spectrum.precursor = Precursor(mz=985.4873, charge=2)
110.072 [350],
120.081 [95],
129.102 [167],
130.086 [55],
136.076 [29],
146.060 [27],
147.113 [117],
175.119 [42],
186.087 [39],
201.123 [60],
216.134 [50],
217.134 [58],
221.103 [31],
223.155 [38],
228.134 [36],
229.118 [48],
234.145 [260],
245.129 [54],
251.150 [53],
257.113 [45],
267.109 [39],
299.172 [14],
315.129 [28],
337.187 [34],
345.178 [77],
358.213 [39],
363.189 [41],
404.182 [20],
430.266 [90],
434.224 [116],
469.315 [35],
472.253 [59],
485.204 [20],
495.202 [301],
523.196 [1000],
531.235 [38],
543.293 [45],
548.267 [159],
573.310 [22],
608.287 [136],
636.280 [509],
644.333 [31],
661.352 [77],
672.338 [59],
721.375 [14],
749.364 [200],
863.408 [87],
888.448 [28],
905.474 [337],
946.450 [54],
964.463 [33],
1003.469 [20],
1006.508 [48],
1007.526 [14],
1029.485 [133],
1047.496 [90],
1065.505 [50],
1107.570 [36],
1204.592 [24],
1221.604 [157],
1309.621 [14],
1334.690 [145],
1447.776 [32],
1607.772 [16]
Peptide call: C[Pyro-carbamidomethyl]IEHLINTTPFLNAESK, 70%
Explained peaks:
110.072 [350] <immonium H>,
120.081 [95] <immonium F>,
129.102 [167] <y1-H2O>,
130.086 [55] <y1-NH3>,
136.076 [29] <unknown>,
146.060 [27] <unknown>,
147.113 [117] <y1>,
175.119 [42] <unknown>,
186.087 [39] <internal-NA>,
201.123 [60] <unknown>,
216.134 [50] <y2-H2O>,
217.134 [58] <internal-PF-CO>,
221.103 [31] <unknown>,
223.155 [38] <internal-HL-CO>,
228.134 [36] <internal-IN>,
229.118 [48] <unknown>,
234.145 [260] <y2>,
245.129 [54] <internal-PF>,
251.150 [53] <internal-HL>,
257.113 [45] <unknown>,
267.109 [39] <internal-EH>,
299.172 [14] <internal-LNA>,
315.129 [28] <internal-NAE>,
337.187 [34] <unknown>,
345.178 [77] <y3-H2O>,
358.213 [39] <internal-PFL>,
363.189 [41] <y3>,
404.182 [20] <unknown>,
430.266 [90] <unknown>,
434.224 [116] <y4>,
469.315 [35] <unknown>,
472.253 [59] <internal-PFLN>,
485.204 [20] <unknown>,
495.202 [301] <a4>,
523.196 [1000] <b4>,
531.235 [38] <y5-NH3>,
543.293 [45] <internal-PFLNA>,
548.267 [159] <y5>,
573.310 [22] <unknown>,
608.287 [136] <a5>,
636.280 [509] <b5>,
644.333 [31] <unknown>,
661.352 [77] <y6>,
672.338 [59] <internal-PFLNAE>,
721.375 [14] <a6>,
749.364 [200] <b6>,
863.408 [87] <b7>,
888.448 [28] <y8-NH3>,
905.474 [337] <y8>,
946.450 [54] <b8-H2O>,
964.463 [33] <b8>,
1003.469 [20] <unknown>,
1006.508 [48] <unknown>,
1007.526 [14] <unknown>,
1029.485 [133] <unknown>,
1047.496 [90] <b9-H2O>,
1065.505 [50] <b9>,
1107.570 [36] <y10>,
1204.592 [24] <y11-NH3>,
1221.604 [157] <y11>,
1309.621 [14] <b11>,
1334.690 [145] <y12>,
1447.776 [32] <y13>,
1607.772 [16] <b14>

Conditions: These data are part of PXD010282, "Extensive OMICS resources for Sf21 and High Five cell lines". The study covers Spodoptera frugiperda and Trichoplusia ni. The sample: strain: Sf21; material: cells; extract: tryptic peptides, high pH reversed-phase prefractionated; method: MaxQuant Andromeda peak list, HCD FTMS. Enzyme: trypsin. The software merged each recognised isotope cluster into one peak at charge 1.